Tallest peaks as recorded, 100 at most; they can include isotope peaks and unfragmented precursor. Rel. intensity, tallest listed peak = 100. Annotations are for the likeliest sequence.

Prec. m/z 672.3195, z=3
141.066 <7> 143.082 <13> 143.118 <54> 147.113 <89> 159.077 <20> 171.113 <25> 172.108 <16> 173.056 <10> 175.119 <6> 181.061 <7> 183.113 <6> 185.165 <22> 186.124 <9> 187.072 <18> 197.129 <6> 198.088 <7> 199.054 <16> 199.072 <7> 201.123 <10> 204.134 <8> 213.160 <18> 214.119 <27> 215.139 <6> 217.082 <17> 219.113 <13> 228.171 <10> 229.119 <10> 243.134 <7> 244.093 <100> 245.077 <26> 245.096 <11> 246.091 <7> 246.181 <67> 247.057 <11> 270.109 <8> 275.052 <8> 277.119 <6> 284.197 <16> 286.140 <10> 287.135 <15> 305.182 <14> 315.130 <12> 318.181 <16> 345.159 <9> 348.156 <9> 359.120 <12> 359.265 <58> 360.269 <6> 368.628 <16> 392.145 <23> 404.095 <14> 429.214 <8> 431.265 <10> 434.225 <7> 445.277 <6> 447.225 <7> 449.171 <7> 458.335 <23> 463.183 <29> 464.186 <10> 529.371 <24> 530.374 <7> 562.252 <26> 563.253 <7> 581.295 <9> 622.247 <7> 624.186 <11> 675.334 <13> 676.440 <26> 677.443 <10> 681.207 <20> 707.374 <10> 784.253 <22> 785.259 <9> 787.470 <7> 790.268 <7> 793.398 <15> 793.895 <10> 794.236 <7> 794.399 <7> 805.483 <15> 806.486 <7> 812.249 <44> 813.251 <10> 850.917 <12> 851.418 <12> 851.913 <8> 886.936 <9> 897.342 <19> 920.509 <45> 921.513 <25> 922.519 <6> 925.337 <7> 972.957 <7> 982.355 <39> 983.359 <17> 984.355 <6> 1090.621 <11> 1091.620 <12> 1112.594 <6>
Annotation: [(147.113, "y1 +K"), (246.181, "y2 +V"), (359.265, "y3 +L"), (458.335, "y4 +V"), (529.371, "y5 +A"), (676.440, "y6 +F"), (805.483, "y7 +E"), (920.509, "y8 +D"), (1090.621, "y10 +GI"), (793.398, "y15^2"), (850.917, "y16^2 +D"), (244.093, "b3 +AGD"), (315.130, "b4 +A"), (624.186, "b7 +DGD(na)"), (681.207, "b8 +G"), (812.249, "b9 +M"), (925.337, "b10 +I"), (982.355, "b11 +G"), (228.171, "y2-H2O"), (787.470, "y7-H2O"), (287.135, "a4"), (784.253, "a9"), (897.342, "a10"), (143.118, "int. IG-CO"), (159.077, "int. DA-CO"), (171.113, "int. IG"), (173.056, "int. GD"), (185.165, "int. VL-CO"), (187.072, "int. DA"), (201.123, "int. ID-CO"), (213.160, "int. VL"), (217.082, "int. DE-CO"), (219.113, "int. FA"), (229.119, "int. ID"), (245.077, "int. DE"), (277.119, "int. EF"), (284.197, "int. IGI"), (286.140, "int. GID"), (318.181, "int. FAV"), (348.156, "int. EFA"), (359.120, "int. GDAD"), (392.145, "int. DEF"), (431.265, "int. FAVL"), (447.225, "int. EFAV"), (463.183, "int. DEFA"), (245.096, "b3 M+1"), (360.269, "y3 M+1"), (464.186, "int. DEFA M+1"), (530.374, "y5 M+1"), (677.443, "y6 M+1"), (785.259, "a9 M+1"), (793.895, "y15^2 M+1"), (794.399, "y15^2 M+2"), (806.486, "y7 M+1"), (813.251, "b9 M+1"), (851.418, "y16^2 M+1"), (851.913, "y16^2 M+2"), (921.513, "y8 M+1"), (922.519, "y8 M+2"), (983.359, "b11 M+1"), (984.355, "b11 M+2"), (1091.620, "y10 M+1")]
Ranked matches:
* AGDADGDGMIGIDEFAVLVK with a sodium ion in place of a proton (+21.982 Da); the site is not settled - 90%
Observed mass: 2013.937 Da

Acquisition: Proteins were digested with trypsin. The spectra come from Q Exactive, and fragmentation was by HCD.